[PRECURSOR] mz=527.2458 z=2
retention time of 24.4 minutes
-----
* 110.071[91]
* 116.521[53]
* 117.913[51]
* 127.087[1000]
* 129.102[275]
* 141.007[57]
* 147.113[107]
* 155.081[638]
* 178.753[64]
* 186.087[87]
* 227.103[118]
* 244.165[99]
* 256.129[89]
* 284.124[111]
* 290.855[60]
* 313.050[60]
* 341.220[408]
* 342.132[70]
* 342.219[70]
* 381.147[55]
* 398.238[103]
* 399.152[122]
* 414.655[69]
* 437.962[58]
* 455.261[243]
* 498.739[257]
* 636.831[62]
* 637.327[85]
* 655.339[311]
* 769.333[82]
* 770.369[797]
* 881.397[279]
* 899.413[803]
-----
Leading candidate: GPEDEAGGPPK
Confidence: confident, 99%
Mods: none; Monoisotopic mass: 1052.4775 Da; Error: -0.4 ppm; Matched intensity: 89%; Bond coverage: 9 of 10; Source protein: EF-hand domain-containing protein (RvY_04156-1, A0A1D1UU67); Position in protein: 160-170; Species: Ramazzottius varieornatus; Measured neutral mass: 1052.477 Da; Order not shown by the fragments: E5-A6
Fragment ions:
* 127.087 = a2
* 129.102 = y1-H2O
* 147.113 = y1
* 155.081 = b2
* 186.087 = AGG internal
* 227.103 = PE internal
* 244.165 = y2
* 256.129 = a3
* 284.124 = b3
* 341.220 = y3
* 342.132 = PED internal
* 381.147 = b4-H2O
* 398.238 = y4
* 399.152 = b4
* 455.261 = y5
* 498.739 = y10++
* 637.327 = y7-H2O
* 655.339 = y7
* 770.369 = y8
* 881.397 = y9-H2O
* 899.413 = y9

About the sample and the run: The study covers Ramazzottius varieornatus and Hypsibius exemplaris. Sample conditions: material: storage cells; treatment: starved 48 h. The protease used was trypsin. Instrument: Orbitrap Exploris 480 (fragmentation by HCD).